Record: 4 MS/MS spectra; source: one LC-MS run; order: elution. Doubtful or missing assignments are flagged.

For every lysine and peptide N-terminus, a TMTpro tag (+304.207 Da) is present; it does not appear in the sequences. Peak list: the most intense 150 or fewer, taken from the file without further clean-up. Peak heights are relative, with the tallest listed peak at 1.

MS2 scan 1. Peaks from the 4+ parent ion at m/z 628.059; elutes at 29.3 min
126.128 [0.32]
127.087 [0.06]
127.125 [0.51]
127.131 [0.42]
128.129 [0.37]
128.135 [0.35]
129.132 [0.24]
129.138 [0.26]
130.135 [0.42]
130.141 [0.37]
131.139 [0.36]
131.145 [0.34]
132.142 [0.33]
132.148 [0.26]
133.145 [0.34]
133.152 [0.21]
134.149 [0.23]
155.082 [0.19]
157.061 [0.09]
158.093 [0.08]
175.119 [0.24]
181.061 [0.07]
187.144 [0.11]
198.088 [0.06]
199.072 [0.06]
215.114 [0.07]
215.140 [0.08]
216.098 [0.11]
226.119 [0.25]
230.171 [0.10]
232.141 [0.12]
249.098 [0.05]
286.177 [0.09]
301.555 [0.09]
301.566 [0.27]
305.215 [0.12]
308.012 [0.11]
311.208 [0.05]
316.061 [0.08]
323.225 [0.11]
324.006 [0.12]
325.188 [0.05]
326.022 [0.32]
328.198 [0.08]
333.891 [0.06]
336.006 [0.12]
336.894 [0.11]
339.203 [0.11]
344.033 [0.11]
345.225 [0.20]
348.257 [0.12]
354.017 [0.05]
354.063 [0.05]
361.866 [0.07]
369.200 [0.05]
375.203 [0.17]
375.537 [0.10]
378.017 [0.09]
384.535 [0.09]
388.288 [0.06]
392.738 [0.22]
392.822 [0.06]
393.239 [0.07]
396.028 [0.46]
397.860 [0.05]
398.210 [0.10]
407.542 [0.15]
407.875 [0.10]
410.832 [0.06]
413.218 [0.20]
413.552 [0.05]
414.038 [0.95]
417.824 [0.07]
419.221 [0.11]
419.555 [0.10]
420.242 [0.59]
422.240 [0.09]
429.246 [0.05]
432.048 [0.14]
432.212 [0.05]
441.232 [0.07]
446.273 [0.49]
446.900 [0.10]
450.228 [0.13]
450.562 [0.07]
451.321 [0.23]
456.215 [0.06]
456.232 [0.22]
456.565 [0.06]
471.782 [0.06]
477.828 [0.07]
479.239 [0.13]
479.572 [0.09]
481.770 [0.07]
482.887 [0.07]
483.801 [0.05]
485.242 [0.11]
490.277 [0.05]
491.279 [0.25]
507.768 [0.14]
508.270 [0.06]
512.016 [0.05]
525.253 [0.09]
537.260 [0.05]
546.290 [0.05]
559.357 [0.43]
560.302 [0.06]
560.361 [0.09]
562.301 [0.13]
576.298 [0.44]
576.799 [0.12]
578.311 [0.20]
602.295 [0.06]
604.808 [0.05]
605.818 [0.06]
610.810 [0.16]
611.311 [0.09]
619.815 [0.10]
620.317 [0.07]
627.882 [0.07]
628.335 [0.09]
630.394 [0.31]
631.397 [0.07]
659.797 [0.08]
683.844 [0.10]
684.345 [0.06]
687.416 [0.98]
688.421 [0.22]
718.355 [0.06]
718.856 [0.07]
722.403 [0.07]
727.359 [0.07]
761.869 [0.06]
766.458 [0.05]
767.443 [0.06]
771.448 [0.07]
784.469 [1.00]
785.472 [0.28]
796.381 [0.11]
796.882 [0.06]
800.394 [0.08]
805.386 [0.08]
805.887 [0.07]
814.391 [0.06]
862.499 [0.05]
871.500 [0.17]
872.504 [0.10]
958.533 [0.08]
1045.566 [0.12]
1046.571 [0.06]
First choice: DASPGRGS(ph)HSQSSSPGALTLGR [0.90]; or DAS(ph)PGRGSHSQSSSPGALTLGR [0.05]
Elemental formula: C93[13C]7H167N32[15N]2O39P
Intensity explained: 62%
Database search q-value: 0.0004
Marked peaks (top candidate):
175.119	y1
232.141	y2
345.225	y3
446.273	y4
559.357	y5
630.394	y6
687.416	y7
784.469	y8
392.738	y8²⁺
871.500	y9
958.533	y10
1045.566	y11
420.242	b1
491.279	b2
578.311	b3
158.093	y1-NH3
215.114	y2-NH3
328.198	y3-NH3
429.246	y4-NH3
766.458	y8-H2O
767.443	y8-NH3
560.302	b3-H2O
507.768	b8-H3PO4²⁺
576.298	b9-H3PO4²⁺
619.815	b10-H3PO4²⁺
659.797	b10-H2O²⁺
683.844	b11-H3PO4²⁺
727.359	b12-H3PO4²⁺
814.391	b14-H3PO4²⁺
127.087	int(PG-CO)
155.082	int(PG)
187.144	int(LT-CO)
198.088	int(SQ-H2O)
215.140	int(LT)
216.098	int(SQ)
226.119	int(PGA)
286.177	int(ALT)
339.203	int(PGAL)
305.215	cleaved tag
126.128	tag reporter
127.125	tag reporter
127.131	tag reporter
128.129	tag reporter
128.135	tag reporter
129.132	tag reporter
129.138	tag reporter
130.135	tag reporter
130.141	tag reporter
131.139	tag reporter
131.145	tag reporter
132.142	tag reporter
132.148	tag reporter
133.145	tag reporter
133.152	tag reporter
134.149	tag reporter
393.239	y8²⁺ isotope
508.270	b8-H3PO4²⁺ isotope
560.361	y5 isotope
576.799	b9-H3PO4²⁺ isotope
620.317	b10-H3PO4²⁺ isotope
631.397	y6 isotope
684.345	b11-H3PO4²⁺ isotope
688.421	y7 isotope
785.472	y8 isotope
872.504	y9 isotope
1046.571	y11 isotope

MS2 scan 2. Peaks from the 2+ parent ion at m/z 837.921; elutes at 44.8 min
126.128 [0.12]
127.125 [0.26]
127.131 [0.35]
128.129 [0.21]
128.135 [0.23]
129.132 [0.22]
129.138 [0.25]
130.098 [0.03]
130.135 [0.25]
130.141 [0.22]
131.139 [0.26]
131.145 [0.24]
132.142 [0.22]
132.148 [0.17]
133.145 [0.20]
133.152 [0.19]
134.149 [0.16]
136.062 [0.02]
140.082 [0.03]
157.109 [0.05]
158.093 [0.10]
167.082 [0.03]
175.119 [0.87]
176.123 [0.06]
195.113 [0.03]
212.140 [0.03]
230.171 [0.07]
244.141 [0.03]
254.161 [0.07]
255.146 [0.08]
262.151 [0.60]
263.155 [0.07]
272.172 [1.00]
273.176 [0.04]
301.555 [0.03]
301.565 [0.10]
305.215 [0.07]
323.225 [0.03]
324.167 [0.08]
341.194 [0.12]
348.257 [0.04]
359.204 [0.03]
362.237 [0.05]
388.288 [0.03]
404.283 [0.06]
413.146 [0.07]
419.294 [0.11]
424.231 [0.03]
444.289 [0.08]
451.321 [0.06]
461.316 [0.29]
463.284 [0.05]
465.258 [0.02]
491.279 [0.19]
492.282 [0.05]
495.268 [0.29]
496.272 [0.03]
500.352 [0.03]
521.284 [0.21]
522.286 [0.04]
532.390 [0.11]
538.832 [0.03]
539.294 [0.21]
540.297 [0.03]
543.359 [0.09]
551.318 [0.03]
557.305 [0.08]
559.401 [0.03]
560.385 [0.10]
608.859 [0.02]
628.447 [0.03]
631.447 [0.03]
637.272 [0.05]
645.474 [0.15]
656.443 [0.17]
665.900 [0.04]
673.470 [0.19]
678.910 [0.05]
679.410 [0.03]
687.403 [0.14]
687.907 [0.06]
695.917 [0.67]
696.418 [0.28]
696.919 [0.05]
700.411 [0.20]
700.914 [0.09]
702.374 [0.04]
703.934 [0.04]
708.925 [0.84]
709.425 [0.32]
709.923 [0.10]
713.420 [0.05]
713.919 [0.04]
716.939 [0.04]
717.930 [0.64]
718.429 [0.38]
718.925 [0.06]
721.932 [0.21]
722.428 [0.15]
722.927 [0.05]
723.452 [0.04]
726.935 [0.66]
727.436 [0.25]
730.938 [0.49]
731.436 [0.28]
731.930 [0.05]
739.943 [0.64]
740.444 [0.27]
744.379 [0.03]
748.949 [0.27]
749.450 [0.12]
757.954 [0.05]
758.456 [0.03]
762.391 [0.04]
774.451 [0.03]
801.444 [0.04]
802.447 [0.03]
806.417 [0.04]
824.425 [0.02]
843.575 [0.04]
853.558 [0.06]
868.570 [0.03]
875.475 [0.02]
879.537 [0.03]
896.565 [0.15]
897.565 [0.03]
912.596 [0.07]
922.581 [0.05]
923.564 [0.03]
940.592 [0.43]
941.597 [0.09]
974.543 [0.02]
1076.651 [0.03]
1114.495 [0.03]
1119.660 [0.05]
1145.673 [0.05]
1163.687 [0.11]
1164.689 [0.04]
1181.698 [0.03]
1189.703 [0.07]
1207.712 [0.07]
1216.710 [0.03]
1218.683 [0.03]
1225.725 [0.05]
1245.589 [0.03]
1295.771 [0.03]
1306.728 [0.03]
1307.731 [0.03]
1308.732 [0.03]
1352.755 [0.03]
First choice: RVLPTS(ph)PTS(ph)PR [0.75]; or RVLPTS(ph)PT(ph)SPR [0.10]; or RVLPT(ph)SPTS(ph)PR [0.10]
Marked peaks (top candidate):
175.119	y1
272.172	y2
637.272	y5
461.316	b1
560.385	b2
673.470	b3
157.109	y1-H2O
158.093	y1-NH3
254.161	y2-H2O
255.146	y2-NH3
341.194	y3-H3PO4
539.294	y5-H3PO4
543.359	b2-NH3
656.443	b3-NH3
853.558	b5-H2O
940.592	b6-H3PO4
532.390	a2
645.474	a3
305.215	cleaved tag
126.128	tag reporter
127.125	tag reporter
127.131	tag reporter
128.129	tag reporter
128.135	tag reporter
129.132	tag reporter
129.138	tag reporter
130.135	tag reporter
130.141	tag reporter
131.139	tag reporter
131.145	tag reporter
132.142	tag reporter
132.148	tag reporter
133.145	tag reporter
133.152	tag reporter
134.149	tag reporter
176.123	y1 isotope
273.176	y2 isotope
540.297	y5-H3PO4 isotope
941.597	b6-H3PO4 isotope

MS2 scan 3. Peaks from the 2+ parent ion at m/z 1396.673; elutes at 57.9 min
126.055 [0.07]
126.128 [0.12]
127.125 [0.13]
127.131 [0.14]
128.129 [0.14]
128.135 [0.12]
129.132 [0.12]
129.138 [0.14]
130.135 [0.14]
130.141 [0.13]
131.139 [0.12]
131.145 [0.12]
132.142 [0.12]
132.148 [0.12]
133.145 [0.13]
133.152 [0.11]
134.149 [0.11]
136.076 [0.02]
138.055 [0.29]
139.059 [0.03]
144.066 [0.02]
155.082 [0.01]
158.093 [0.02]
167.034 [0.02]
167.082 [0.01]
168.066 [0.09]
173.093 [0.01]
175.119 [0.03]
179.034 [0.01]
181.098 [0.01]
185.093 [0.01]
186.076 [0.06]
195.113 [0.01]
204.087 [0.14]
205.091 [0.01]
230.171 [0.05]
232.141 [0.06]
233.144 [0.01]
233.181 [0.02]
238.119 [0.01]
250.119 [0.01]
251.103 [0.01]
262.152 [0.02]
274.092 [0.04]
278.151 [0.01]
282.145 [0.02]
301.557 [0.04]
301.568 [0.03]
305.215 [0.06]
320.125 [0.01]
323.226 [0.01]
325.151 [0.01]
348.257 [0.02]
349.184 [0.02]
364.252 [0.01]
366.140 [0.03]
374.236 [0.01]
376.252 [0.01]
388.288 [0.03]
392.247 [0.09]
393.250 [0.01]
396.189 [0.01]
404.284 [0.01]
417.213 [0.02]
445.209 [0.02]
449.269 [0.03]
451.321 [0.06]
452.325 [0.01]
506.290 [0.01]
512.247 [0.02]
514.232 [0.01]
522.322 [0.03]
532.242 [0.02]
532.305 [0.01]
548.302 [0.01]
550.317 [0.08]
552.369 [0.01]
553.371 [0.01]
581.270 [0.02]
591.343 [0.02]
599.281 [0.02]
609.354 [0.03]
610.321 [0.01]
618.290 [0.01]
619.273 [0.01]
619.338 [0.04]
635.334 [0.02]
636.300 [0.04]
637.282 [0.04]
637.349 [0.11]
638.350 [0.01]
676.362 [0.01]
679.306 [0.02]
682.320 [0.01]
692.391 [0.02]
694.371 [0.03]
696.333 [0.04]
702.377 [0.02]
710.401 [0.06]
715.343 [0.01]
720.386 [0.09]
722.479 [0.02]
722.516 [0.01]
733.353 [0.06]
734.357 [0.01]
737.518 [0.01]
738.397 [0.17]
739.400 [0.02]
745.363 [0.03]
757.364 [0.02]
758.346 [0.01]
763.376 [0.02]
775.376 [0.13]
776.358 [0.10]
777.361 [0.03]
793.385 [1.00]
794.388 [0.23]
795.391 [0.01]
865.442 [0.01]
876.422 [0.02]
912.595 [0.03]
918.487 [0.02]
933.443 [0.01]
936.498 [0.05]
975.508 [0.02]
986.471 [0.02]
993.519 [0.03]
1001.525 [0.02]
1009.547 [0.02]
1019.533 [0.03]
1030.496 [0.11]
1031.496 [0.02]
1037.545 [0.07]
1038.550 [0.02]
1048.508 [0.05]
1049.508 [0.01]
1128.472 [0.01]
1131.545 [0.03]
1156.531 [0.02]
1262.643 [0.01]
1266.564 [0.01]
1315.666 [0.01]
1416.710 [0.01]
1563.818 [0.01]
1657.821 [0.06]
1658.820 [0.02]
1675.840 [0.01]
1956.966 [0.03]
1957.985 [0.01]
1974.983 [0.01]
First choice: SGTSTPTTPGSTAITPGT(ph)PPSYSSR [0.95]
Elemental formula: C109[13C]7H188N29[15N]2O46P
Intensity explained: 72%
Marked peaks:
175.119	y1
262.152	y2
349.184	y3
512.247	y4
599.281	y5
696.333	y6
793.385	y7
1128.472	y10
392.247	b1
449.269	b2
550.317	b3
637.349	b4
738.397	b5
936.498	b7
1037.545	b8
1563.818	b14
158.093	y1-NH3
581.270	y5-H2O
679.306	y6-NH3
775.376	y7-H2O
776.358	y7-NH3
876.422	y8-H3PO4
933.443	y9-H3PO4
1030.496	y10-H3PO4
1131.545	y11-H3PO4
1315.666	y13-H3PO4
1416.710	y14-H3PO4
1657.821	y17-H3PO4
1956.966	y20-H3PO4
532.305	b3-H2O
619.338	b4-H2O
720.386	b5-H2O
918.487	b7-H2O
1019.533	b8-H2O
364.252	a1
522.322	a3
609.354	a4
710.401	a5
1009.547	a8
155.082	int(PG)
167.082	int(PS-H2O)
173.093	int(TA)
185.093	int(PS)
195.113	int(PP)
251.103	int(SY)
282.145	int(PPS)
445.209	int(PPSY)
532.242	int(PPSYS)
619.273	int(PPSYSS)
136.076	immonium Y
305.215	cleaved tag
126.128	tag reporter
127.125	tag reporter
127.131	tag reporter
128.129	tag reporter
128.135	tag reporter
129.132	tag reporter
129.138	tag reporter
130.135	tag reporter
130.141	tag reporter
131.139	tag reporter
131.145	tag reporter
132.142	tag reporter
132.148	tag reporter
133.145	tag reporter
133.152	tag reporter
134.149	tag reporter
393.250	b1 isotope
638.350	b4 isotope
739.400	b5 isotope
777.361	y7-NH3 isotope
794.388	y7 isotope
795.391	y7 2nd isotope
1031.496	y10-H3PO4 isotope
1038.550	b8 isotope
1658.820	y17-H3PO4 isotope
1957.985	y20-H3PO4 isotope

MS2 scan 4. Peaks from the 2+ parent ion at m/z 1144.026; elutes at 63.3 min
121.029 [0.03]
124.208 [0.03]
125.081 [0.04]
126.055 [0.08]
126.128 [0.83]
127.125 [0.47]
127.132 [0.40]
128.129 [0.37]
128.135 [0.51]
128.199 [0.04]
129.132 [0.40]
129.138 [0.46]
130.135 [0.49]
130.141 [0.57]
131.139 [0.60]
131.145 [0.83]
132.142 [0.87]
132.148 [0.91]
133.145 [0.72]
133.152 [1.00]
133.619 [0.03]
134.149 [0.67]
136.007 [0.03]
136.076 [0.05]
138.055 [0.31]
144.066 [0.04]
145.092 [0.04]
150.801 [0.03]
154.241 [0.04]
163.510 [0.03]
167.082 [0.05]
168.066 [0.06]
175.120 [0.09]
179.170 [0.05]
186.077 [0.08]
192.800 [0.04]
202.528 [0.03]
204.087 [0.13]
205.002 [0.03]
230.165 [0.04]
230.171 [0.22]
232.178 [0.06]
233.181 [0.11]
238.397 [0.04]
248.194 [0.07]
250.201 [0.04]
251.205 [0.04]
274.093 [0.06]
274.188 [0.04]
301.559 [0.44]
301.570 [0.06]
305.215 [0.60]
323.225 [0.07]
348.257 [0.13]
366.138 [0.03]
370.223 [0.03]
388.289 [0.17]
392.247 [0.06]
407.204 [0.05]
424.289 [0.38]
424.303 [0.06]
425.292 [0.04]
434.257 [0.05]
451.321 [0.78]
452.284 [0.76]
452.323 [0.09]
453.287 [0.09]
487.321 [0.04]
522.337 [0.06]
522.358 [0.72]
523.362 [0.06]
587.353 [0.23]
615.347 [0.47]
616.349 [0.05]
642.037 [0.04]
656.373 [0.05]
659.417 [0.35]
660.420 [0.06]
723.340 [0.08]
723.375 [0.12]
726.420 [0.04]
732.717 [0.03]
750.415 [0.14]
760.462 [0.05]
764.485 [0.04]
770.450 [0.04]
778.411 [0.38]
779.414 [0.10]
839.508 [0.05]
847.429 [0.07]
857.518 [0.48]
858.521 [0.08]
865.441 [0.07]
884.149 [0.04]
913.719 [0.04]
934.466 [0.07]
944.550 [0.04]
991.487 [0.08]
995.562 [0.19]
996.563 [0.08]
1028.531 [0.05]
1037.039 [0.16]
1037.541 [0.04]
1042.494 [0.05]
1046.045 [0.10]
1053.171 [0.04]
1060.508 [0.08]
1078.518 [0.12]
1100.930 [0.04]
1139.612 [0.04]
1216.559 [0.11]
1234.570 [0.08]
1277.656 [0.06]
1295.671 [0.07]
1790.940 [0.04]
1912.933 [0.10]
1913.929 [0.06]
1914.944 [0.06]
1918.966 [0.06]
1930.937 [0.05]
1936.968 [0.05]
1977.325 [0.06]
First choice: FYYSS(ph)GSS(ph)SPTHAK [0.35]; or FYYSSGS(ph)S(ph)SPTHAK [0.25]; or FYYSS(ph)GSSS(ph)PTHAK [0.15]; or FYYSSGS(ph)SS(ph)PTHAK [0.10]
Marked peaks (top candidate):
451.321	y1
522.358	y2
659.417	y3
760.462	y4
857.518	y5
944.550	y6
452.284	b1
615.347	b2
778.411	b3
865.441	b4
839.508	y5-H2O
847.429	b4-H2O
934.466	b5-H3PO4
991.487	b6-H3PO4
1078.518	b7-H3PO4
424.289	a1
587.353	a2
750.415	a3
407.204	int(PTHA)
136.076	immonium Y
305.215	cleaved tag
126.128	tag reporter
127.125	tag reporter
127.132	tag reporter
128.129	tag reporter
128.135	tag reporter
129.132	tag reporter
129.138	tag reporter
130.135	tag reporter
130.141	tag reporter
131.139	tag reporter
131.145	tag reporter
132.142	tag reporter
132.148	tag reporter
133.145	tag reporter
133.152	tag reporter
134.149	tag reporter
425.292	a1 isotope
452.323	y1 isotope
453.287	b1 isotope
523.362	y2 isotope
616.349	b2 isotope
660.420	y3 isotope
779.414	b3 isotope
858.521	y5 isotope

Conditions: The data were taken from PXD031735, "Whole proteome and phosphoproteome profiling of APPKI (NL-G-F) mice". Taxon: Mus musculus. Brain proteome and phosphoproteome of APP knock-in (NL-G-F) mice were profiled with TMT labelling and compared with wild type controls to understand molecular changes in amyloid pathology. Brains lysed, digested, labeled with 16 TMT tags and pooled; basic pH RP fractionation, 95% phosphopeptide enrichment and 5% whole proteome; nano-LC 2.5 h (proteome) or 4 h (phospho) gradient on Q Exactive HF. The sample: material: brain. enzyme=trypsin. The mass spectrometer used was Q Exactive HF, with HCD as the fragmentation method.